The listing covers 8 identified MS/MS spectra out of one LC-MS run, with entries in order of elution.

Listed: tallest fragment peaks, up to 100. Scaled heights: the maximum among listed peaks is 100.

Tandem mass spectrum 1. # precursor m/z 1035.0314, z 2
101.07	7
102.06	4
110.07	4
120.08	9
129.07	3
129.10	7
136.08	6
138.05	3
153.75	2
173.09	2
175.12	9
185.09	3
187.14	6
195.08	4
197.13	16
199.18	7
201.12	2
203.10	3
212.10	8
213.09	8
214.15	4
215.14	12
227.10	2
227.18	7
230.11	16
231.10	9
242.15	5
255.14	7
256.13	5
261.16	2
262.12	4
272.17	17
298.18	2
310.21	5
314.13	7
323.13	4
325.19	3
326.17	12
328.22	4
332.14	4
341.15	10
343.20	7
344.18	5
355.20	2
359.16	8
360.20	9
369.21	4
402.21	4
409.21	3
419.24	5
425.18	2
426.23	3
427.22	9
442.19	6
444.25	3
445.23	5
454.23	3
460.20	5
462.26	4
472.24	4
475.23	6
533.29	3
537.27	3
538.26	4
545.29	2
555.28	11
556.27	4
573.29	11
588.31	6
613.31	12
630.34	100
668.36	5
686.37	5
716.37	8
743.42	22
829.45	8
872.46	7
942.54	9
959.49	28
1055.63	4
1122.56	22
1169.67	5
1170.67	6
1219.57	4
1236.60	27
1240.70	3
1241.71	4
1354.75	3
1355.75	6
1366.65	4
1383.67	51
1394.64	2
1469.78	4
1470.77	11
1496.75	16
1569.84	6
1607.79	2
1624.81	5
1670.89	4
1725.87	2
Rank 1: LTETQIFNYSEIPNFPR [90%]
Organism: Sus scrofa | Observed mass: 2068.048 Da
Identified fragments:
m/z 101.07: imm. Q
m/z 102.06: imm. E
m/z 120.08: imm. F
m/z 136.08: imm. Y
m/z 175.12: y1
m/z 187.14: a2
m/z 197.13: b2-H2O
m/z 203.10: internal-TE-CO
m/z 212.10: internal-PN
m/z 213.09: internal-TE-H2O
m/z 214.15: internal-QI-CO
m/z 215.14: b2
m/z 230.11: internal-TQ
m/z 231.10: internal-TE
m/z 242.15: internal-QI
m/z 255.14: y2-NH3
m/z 261.16: internal-IF
m/z 262.12: internal-FN
m/z 272.17: y2
m/z 314.13: internal-TET-H2O
m/z 325.19: internal-IPN
m/z 326.17: b3-H2O
m/z 332.14: internal-TET
m/z 343.20: internal-TQI
m/z 344.18: b3
m/z 402.21: y3-NH3
m/z 419.24: y3
m/z 425.18: internal-FNY
m/z 427.22: b4-H2O
m/z 445.23: b4
m/z 454.23: internal-EIPN
m/z 460.20: internal-TETQ
m/z 472.24: internal-ETQI
m/z 533.29: y4
m/z 545.29: a5
m/z 555.28: b5-H2O
m/z 573.29: b5
m/z 613.31: y5-NH3
m/z 630.34: y5
m/z 668.36: b6-H2O
m/z 686.37: b6
m/z 743.42: y6
m/z 872.46: y7
m/z 959.49: y8
m/z 1122.56: y9
m/z 1219.57: y10-NH3
m/z 1236.60: y10
m/z 1366.65: y11-NH3
m/z 1383.67: y11
m/z 1496.75: y12
m/z 1607.79: y13-NH3
m/z 1624.81: y13
m/z 1725.87: y14

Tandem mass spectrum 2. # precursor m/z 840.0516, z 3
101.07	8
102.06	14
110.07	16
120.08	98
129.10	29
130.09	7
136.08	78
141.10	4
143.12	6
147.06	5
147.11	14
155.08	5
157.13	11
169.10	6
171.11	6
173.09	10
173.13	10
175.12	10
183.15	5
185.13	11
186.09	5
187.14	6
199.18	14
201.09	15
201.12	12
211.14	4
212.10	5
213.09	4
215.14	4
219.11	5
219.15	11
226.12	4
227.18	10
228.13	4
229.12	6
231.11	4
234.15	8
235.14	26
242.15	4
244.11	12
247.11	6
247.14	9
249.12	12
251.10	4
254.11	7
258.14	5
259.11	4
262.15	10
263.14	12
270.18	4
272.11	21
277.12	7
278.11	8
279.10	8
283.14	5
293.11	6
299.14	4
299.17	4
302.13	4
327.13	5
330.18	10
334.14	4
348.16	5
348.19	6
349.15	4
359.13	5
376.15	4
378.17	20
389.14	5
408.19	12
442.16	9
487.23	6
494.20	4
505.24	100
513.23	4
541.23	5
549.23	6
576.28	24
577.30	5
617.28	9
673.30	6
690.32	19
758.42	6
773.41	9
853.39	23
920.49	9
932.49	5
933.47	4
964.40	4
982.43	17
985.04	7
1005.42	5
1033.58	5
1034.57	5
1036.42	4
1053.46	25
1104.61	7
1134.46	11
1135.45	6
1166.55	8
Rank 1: VYDYYETAEFAIAEYNAPC[+71.0371]SK [90%]
Observed mass: 2517.133 Da
Identified fragments:
m/z 102.06: imm. E
m/z 120.08: imm. F
m/z 129.10: y1-H2O
m/z 130.09: y1-NH3
m/z 136.08: imm. Y
m/z 141.10: internal-AP-CO
m/z 147.11: y1
m/z 155.08: internal-TA-H2O
m/z 157.13: internal-AI-CO
m/z 169.10: internal-AP
m/z 173.09: internal-TA
m/z 185.13: internal-AI
m/z 186.09: internal-NA
m/z 201.09: internal-AE
m/z 219.11: internal-FA
m/z 234.15: y2
m/z 235.14: a2
m/z 244.11: internal-PC[+71.0371]-CO
m/z 249.12: internal-EF-CO
m/z 251.10: internal-YD-CO
m/z 259.11: internal-EF-H2O
m/z 263.14: b2
m/z 272.11: internal-PC[+71.0371]
m/z 277.12: internal-EF
m/z 278.11: internal-YN
m/z 279.10: internal-YD
m/z 283.14: internal-NAP
m/z 293.11: internal-YE
m/z 299.14: internal-YY-CO
m/z 302.13: internal-ETA
m/z 327.13: internal-YY
m/z 348.16: internal-AEF
m/z 349.15: internal-YNA
m/z 378.17: b3
m/z 408.19: y3
m/z 442.16: internal-YDY
m/z 487.23: y4-H2O
m/z 505.24: y4
m/z 513.23: a4
m/z 541.23: b4
m/z 576.28: y5
m/z 673.30: y6-NH3
m/z 690.32: y6
m/z 853.39: y7
m/z 982.43: y8
m/z 1005.42: b8
m/z 1053.46: y9
m/z 1134.46: b9
m/z 1166.55: y10

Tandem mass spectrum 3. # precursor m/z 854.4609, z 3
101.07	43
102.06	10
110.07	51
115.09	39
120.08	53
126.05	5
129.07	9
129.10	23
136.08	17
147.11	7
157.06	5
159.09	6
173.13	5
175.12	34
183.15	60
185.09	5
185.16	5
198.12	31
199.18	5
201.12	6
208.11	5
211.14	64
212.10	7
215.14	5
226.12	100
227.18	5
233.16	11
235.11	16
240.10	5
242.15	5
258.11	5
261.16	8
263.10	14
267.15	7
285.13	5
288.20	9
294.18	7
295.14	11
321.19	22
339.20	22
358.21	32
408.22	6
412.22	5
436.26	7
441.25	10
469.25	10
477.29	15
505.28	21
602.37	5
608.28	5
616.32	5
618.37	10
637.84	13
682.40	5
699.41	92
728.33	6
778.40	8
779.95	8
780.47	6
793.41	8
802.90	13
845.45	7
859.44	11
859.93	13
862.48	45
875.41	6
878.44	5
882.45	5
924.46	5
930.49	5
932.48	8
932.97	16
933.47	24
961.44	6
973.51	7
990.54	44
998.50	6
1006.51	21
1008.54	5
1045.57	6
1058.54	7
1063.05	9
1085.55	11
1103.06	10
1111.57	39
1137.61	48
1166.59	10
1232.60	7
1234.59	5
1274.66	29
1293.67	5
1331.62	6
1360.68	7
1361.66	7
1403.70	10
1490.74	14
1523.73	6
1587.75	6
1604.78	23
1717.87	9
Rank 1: IPQPLFFINSEHFQYPSNILR as its M+1 isotope [90%]
Organism: Sus scrofa | Observed mass: 2560.361 Da (M+1 peak)
Identified fragments:
m/z 101.07: imm. Q
m/z 102.06: imm. E
m/z 110.07: imm. H
m/z 120.08: imm. F
m/z 136.08: imm. Y
m/z 175.12: y1
m/z 183.15: a2
m/z 185.09: internal-PS
m/z 198.12: internal-PQ-CO
m/z 199.18: internal-IL-CO
m/z 211.14: b2
m/z 226.12: internal-PQ
m/z 227.18: internal-IL
m/z 233.16: internal-LF-CO
m/z 261.16: internal-LF
m/z 267.15: internal-FF-CO
m/z 285.13: internal-HF
m/z 288.20: y2
m/z 295.14: internal-FF
m/z 321.19: b3-H2O
m/z 339.20: b3
m/z 358.21: internal-PLF
m/z 412.22: internal-PSNI
m/z 436.26: b4
m/z 505.28: internal-PLFF
m/z 618.37: internal-PLFFI
m/z 637.84: y10(2+)
m/z 699.41: y6
m/z 802.90: y13(2+)
m/z 845.45: y7-NH3
m/z 859.44: y14(2+)
m/z 859.93: y14(2+) M+1
m/z 862.48: y7
m/z 924.46: y15-NH3(2+)
m/z 932.97: y15(2+)
m/z 933.47: y15(2+) M+1
m/z 973.51: y8-NH3
m/z 990.54: y8
m/z 1006.51: y16(2+)
m/z 1063.05: y17(2+)
m/z 1103.06: y18-NH3(2+)
m/z 1111.57: y18(2+)
m/z 1137.61: y9
m/z 1166.59: y19-H2O(2+)
m/z 1274.66: y10
m/z 1403.70: y11
m/z 1490.74: y12
m/z 1587.75: y13-NH3
m/z 1604.78: y13
m/z 1717.87: y14

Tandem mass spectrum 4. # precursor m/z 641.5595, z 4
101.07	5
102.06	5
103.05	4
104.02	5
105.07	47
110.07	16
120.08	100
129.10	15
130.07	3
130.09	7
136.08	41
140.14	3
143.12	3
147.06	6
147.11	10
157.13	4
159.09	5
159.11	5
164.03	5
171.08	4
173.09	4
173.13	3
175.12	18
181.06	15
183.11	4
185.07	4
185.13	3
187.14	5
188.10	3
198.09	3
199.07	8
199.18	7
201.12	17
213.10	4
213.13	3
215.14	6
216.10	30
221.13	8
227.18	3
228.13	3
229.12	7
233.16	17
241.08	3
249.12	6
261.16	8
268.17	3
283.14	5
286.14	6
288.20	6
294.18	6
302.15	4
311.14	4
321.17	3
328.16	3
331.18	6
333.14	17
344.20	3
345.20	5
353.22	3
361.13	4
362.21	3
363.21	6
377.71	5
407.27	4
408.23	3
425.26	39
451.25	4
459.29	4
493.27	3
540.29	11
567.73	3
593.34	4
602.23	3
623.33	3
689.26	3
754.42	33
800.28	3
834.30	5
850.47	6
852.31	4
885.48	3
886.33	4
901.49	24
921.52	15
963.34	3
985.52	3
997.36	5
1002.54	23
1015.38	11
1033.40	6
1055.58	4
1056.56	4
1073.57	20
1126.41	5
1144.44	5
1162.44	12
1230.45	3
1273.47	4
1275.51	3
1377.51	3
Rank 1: SQEGYDHSYYFIATFITDHIR [90%]
Observed mass: 2562.209 Da
Identified fragments:
m/z 101.07: imm. Q
m/z 102.06: imm. E
m/z 110.07: imm. H
m/z 120.08: imm. F
m/z 136.08: imm. Y
m/z 157.13: internal-IA-CO
m/z 173.09: internal-AT
m/z 175.12: y1
m/z 185.13: internal-IA
m/z 187.14: internal-IT-CO
m/z 188.10: a2
m/z 198.09: b2-H2O
m/z 199.07: b2-NH3
m/z 213.13: y3(2+)
m/z 215.14: internal-IT
m/z 216.10: b2
m/z 221.13: internal-TF-CO
m/z 233.16: internal-FI-CO
m/z 249.12: internal-TF
m/z 261.16: internal-FI
m/z 283.14: internal-YF-CO
m/z 288.20: y2
m/z 311.14: internal-YF
m/z 321.17: y5(2+)
m/z 344.20: internal-TFI-H2O
m/z 362.21: internal-TFI
m/z 377.71: y6(2+)
m/z 408.23: y3-NH3
m/z 425.26: y3
m/z 451.25: y7(2+)
m/z 540.29: y4
m/z 623.33: y5-H2O
m/z 754.42: y6
m/z 800.28: b7-NH3
m/z 886.33: b8-H2O
m/z 901.49: y7
m/z 985.52: y8-NH3
m/z 1002.54: y8
m/z 1073.57: y9

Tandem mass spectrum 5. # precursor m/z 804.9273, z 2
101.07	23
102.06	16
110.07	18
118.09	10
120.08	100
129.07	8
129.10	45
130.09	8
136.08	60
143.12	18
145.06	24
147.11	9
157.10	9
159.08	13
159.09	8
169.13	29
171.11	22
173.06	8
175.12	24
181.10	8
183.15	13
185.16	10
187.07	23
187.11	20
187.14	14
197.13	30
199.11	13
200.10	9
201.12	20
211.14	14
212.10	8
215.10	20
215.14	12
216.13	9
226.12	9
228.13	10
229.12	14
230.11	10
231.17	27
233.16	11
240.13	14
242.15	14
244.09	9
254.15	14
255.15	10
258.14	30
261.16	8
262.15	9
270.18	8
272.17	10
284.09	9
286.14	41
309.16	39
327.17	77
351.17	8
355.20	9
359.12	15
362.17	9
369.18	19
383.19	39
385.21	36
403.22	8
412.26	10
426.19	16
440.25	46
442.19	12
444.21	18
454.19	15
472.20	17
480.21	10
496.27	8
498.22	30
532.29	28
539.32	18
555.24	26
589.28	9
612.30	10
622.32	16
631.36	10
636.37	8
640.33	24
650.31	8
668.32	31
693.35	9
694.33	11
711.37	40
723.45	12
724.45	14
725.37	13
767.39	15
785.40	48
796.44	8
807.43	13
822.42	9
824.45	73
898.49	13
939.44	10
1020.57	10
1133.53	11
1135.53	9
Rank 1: VGLDPTQLPVGEN(+0.98)GIV [98%]
Organism: Sus scrofa | Observed mass: 1607.840 Da
Identified fragments:
m/z 101.07: imm. Q
m/z 102.06: imm. E
m/z 118.09: y1
m/z 129.10: a2
m/z 157.10: b2
m/z 231.17: y2
m/z 254.15: internal-PVG
m/z 270.18: b3
m/z 286.14: internal-GLD
m/z 309.16: internal-PTQ-H2O
m/z 327.17: internal-PTQ
m/z 359.12: internal-GEN(+0.98)G
m/z 383.19: internal-GLDP
m/z 385.21: b4
m/z 403.22: y4
m/z 440.25: internal-PTQL
m/z 498.22: internal-PVGEN(+0.98)
m/z 555.24: internal-PVGEN(+0.98)G
m/z 589.28: y6
m/z 636.37: internal-PTQLPV
m/z 693.35: b7-H2O
m/z 694.33: b7-NH3
m/z 711.37: b7
m/z 767.39: y8-H2O
m/z 785.40: y8
m/z 807.43: b8-NH3
m/z 824.45: b8
m/z 898.49: y9
m/z 1020.57: b10

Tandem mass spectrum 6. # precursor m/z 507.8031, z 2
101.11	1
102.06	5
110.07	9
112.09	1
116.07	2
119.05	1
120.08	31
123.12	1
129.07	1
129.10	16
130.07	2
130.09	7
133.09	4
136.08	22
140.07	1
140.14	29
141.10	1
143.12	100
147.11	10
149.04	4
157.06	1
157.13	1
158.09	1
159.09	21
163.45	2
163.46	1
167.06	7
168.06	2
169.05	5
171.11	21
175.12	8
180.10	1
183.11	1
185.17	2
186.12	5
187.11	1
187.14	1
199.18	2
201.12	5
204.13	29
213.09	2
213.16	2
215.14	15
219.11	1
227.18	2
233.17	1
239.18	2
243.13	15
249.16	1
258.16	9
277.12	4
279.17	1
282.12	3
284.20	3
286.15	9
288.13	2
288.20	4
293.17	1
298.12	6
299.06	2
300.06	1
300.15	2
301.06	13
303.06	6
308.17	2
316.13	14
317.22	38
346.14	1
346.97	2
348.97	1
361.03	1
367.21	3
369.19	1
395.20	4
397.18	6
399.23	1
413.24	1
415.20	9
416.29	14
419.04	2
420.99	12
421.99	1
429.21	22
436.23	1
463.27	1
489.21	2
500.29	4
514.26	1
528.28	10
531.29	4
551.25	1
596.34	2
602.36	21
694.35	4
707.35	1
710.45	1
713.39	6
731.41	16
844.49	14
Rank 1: GILEWVLGK [99%]
Observed mass: 1013.592 Da
Identified fragments:
m/z 101.11: imm. K
m/z 102.06: imm. E
m/z 129.10: y1-H2O
m/z 130.09: y1-NH3
m/z 143.12: a2
m/z 147.11: y1
m/z 159.09: imm. W
m/z 171.11: b2
m/z 185.17: internal-VL-CO
m/z 186.12: y2-H2O
m/z 187.11: y2-NH3
m/z 199.18: internal-IL-CO
m/z 204.13: y2
m/z 213.16: internal-VL
m/z 215.14: internal-LE-CO
m/z 227.18: internal-IL
m/z 243.13: internal-LE
m/z 258.16: internal-WV-CO
m/z 284.20: b3
m/z 286.15: internal-WV
m/z 288.13: internal-EW-CO
m/z 293.17: y5-NH3(2+)
m/z 298.12: internal-EW-H2O
m/z 316.13: internal-EW
m/z 317.22: y3
m/z 397.18: internal-EWV-H2O
m/z 413.24: b4
m/z 415.20: internal-EWV
m/z 416.29: y4
m/z 429.21: internal-LEW
m/z 528.28: internal-LEWV
m/z 602.36: y5
m/z 713.39: y6-H2O
m/z 731.41: y6
m/z 844.49: y7

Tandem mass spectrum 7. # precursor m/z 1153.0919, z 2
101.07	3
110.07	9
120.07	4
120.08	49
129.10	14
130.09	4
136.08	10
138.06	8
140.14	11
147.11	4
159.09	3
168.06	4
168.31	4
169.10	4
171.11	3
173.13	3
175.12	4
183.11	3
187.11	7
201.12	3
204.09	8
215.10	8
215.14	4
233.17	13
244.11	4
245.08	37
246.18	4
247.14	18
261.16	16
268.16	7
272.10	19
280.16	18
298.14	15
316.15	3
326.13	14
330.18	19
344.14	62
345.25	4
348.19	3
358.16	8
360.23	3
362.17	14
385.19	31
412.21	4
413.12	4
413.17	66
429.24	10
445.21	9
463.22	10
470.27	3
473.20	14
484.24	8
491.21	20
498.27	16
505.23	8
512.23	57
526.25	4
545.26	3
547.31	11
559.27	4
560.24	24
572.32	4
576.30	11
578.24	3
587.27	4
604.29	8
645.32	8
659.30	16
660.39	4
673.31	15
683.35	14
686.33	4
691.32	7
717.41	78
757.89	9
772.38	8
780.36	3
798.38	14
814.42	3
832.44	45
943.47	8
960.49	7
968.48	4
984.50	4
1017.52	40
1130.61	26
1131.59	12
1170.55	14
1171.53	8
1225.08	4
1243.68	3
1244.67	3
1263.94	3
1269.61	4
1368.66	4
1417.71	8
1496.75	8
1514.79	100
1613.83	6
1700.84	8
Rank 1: EDVFLSVPC[+71.0371]ILGQN[+0.9840]GISDVVK as its M+1 isotope [90%]
Observed mass: 2304.169 Da (M+1 peak)
Identified fragments:
m/z 101.07: imm. Q
m/z 120.08: imm. F
m/z 129.10: y1-H2O
m/z 130.09: y1-NH3
m/z 147.11: y1
m/z 169.10: internal-SV-H2O
m/z 171.11: internal-LG
m/z 173.13: internal-LS-CO
m/z 183.11: internal-LS-H2O
m/z 187.11: internal-SV
m/z 201.12: internal-LS
m/z 215.10: internal-DV
m/z 233.17: internal-FL-CO
m/z 244.11: internal-PC[+71.0371]-CO
m/z 245.08: b2
m/z 246.18: y2
m/z 247.14: internal-VF
m/z 261.16: internal-FL
m/z 272.10: internal-PC[+71.0371]
m/z 316.15: a3
m/z 326.13: b3-H2O
m/z 330.18: internal-FLS-H2O
m/z 344.14: b3
m/z 345.25: y3
m/z 348.19: internal-FLS
m/z 360.23: internal-VFL
m/z 362.17: internal-DVF
m/z 385.19: internal-PC[+71.0371]I
m/z 463.22: a4
m/z 473.20: b4-H2O
m/z 491.21: b4
m/z 498.27: internal-PC[+71.0371]IL
m/z 547.31: y5
m/z 576.30: a5
m/z 604.29: b5
m/z 660.39: y6
m/z 673.31: b6-H2O
m/z 683.35: internal-PC[+71.0371]ILGQ
m/z 691.32: b6
m/z 717.41: y7
m/z 757.89: y14(2+)
m/z 772.38: b7-H2O
m/z 814.42: y8-H2O
m/z 832.44: y8
m/z 943.47: y9-NH3
m/z 960.49: y9
m/z 1017.52: y10
m/z 1130.61: y11
m/z 1243.68: y12
m/z 1496.75: y14-H2O
m/z 1514.79: y14
m/z 1613.83: y15

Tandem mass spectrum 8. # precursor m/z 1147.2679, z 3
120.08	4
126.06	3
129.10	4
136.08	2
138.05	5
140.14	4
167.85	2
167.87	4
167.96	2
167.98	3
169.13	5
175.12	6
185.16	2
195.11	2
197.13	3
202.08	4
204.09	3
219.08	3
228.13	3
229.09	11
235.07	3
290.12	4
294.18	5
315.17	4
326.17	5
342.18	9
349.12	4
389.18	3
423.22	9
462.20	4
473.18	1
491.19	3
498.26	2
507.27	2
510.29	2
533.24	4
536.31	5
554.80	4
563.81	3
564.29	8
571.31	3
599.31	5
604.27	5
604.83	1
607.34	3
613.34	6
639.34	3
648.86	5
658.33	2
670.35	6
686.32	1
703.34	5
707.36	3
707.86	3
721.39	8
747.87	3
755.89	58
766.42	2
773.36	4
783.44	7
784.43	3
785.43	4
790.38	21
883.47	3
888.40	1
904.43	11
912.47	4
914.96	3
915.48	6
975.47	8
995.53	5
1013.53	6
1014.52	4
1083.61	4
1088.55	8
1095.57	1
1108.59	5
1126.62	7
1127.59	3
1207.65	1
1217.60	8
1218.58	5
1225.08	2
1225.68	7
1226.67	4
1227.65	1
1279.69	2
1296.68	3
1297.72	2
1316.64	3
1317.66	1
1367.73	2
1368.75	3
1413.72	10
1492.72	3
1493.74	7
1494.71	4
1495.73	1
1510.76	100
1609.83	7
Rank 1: NNLKEAIETIVAAM(+15.99)SNLVPPVELANPENQFR as its M+2 isotope [85%]; or NNLKEAIETIVAAM(+15.99)SN(+0.98)LVPPVELANPENQFR as its M+1 isotope [10%]
Observed mass: 3438.782 Da (M+2 peak)
Identified fragments under the best match:
m/z 120.08: imm. F
m/z 169.13: internal-VP-CO
m/z 175.12: y1
m/z 195.11: internal-PP
m/z 197.13: internal-VP
m/z 202.08: internal-SN
m/z 219.08: internal-AM(+15.99)
m/z 228.13: internal-NL
m/z 229.09: b2
m/z 235.07: internal-M(+15.99)S
m/z 290.12: internal-AAM(+15.99)
m/z 294.18: internal-VPP
m/z 315.17: internal-SNL
m/z 326.17: internal-PVE
m/z 342.18: b3
m/z 349.12: internal-M(+15.99)SN
m/z 389.18: internal-VAAM(+15.99)
m/z 423.22: internal-PPVE
m/z 462.20: internal-M(+15.99)SNL
m/z 498.26: b9-H2O(2+)
m/z 507.27: b9(2+)
m/z 510.29: internal-PVELA
m/z 536.31: internal-PPVEL
m/z 554.80: b10-H2O(2+)
m/z 563.81: b10(2+)
m/z 564.29: y4
m/z 599.31: b5
m/z 604.83: b11-NH3(2+)
m/z 607.34: internal-PPVELA
m/z 613.34: b11(2+)
m/z 648.86: b12(2+)
m/z 670.35: b6
m/z 707.36: y12(2+)
m/z 707.86: y12(2+) M+1
m/z 755.89: y13(2+)
m/z 766.42: b7-NH3
m/z 773.36: y6-NH3
m/z 783.44: b7
m/z 790.38: y6
m/z 904.43: y7
m/z 912.47: b8
m/z 914.96: b17(2+)
m/z 975.47: y8
m/z 995.53: b9-H2O
m/z 1013.53: b9
m/z 1088.55: y9
m/z 1108.59: b10-H2O
m/z 1126.62: b10
m/z 1207.65: b11-H2O
m/z 1217.60: y10
m/z 1225.68: b11
m/z 1279.69: b12-NH3
m/z 1316.64: y11
m/z 1367.73: b13
m/z 1368.75: b13 M+1
m/z 1413.72: y12
m/z 1493.74: y13-NH3
m/z 1510.76: y13
m/z 1609.83: y14

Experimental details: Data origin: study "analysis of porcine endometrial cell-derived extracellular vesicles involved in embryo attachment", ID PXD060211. The sample was taken from Sus scrofa domesticus. Sample details: strain: primary endometrial cells; material: extracellular vesicles from cell culture medium; medium: DMEM without fetal bovine serum. Proteins were digested with trypsin. Acquired on Q Exactive.